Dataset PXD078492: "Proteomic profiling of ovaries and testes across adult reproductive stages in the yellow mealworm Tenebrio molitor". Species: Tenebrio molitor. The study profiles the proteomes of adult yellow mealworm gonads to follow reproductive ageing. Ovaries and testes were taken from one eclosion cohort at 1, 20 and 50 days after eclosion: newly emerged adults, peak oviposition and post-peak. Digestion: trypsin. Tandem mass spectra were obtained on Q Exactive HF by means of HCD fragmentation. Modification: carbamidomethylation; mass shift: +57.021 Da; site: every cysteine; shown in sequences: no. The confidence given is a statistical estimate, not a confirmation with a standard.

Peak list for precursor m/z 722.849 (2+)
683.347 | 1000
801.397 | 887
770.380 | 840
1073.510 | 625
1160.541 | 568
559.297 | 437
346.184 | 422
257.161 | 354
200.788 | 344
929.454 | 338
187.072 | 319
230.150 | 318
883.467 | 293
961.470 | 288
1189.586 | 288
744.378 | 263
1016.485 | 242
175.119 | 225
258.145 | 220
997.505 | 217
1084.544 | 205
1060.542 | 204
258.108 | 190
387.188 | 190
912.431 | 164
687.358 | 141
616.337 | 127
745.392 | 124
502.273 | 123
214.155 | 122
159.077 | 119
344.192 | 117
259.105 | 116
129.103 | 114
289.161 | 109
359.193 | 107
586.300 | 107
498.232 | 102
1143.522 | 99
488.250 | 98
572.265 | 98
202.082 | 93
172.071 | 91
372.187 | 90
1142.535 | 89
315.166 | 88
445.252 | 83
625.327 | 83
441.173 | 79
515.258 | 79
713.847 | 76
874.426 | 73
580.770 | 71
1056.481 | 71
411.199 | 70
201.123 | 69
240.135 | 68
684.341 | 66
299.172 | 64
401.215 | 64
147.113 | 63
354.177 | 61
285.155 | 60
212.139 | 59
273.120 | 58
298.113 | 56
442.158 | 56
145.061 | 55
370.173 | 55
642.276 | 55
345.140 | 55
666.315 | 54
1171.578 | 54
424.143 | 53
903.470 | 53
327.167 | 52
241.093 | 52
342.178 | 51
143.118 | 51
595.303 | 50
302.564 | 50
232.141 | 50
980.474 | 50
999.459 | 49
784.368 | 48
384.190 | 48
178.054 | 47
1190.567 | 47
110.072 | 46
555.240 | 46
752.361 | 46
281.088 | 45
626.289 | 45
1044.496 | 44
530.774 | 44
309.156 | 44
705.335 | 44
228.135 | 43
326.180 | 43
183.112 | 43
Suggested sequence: GGGLSGSQGGQGGVGGGR
Estimated confidence: very high
Matched intensity: 46%
Taxon: Tenebrio molitor
Ion assignments:
| m/z | ion |
|---|---|
| 801.397 | y10 |
| 1073.510 | y13 |
| 1160.541 | y14 |
| 559.297 | y7 |
| 346.184 | y4 |
| 257.161 | a4 |
| 929.454 | y11 |
| 744.378 | y9 |
| 1016.485 | y12 |
| 175.119 | y1 |
| 258.145 | GLS internal |
| 912.431 | y11-NH3 |
| 687.358 | y8 |
| 502.273 | y6 |
| 344.192 | a5 |
| 289.161 | y3 |
| 498.232 | b7-H2O |
| 1143.522 | y14-NH3 |
| 572.265 | y14-NH3^2 |
| 172.071 | b3 |
| 372.187 | b5 |
| 1142.535 | y14-H2O |
| 315.166 | GGLS internal |
| 445.252 | y5 |
| 713.847 | p-H2O^2 |
| 580.770 | y14^2 |
| 1056.481 | y13-NH3 |
| 411.199 | b6-H2O |
| 240.135 | GLS-H2O internal |
| 354.177 | b5-H2O |
| 285.155 | b4 |
| 273.120 | GSQ internal |
| 342.178 | QGGV internal |
| 232.141 | y2 |
| 999.459 | y12-NH3 |
| 784.368 | y10-NH3 |
| 626.289 | b8-H2O |
| 228.135 | GGL internal |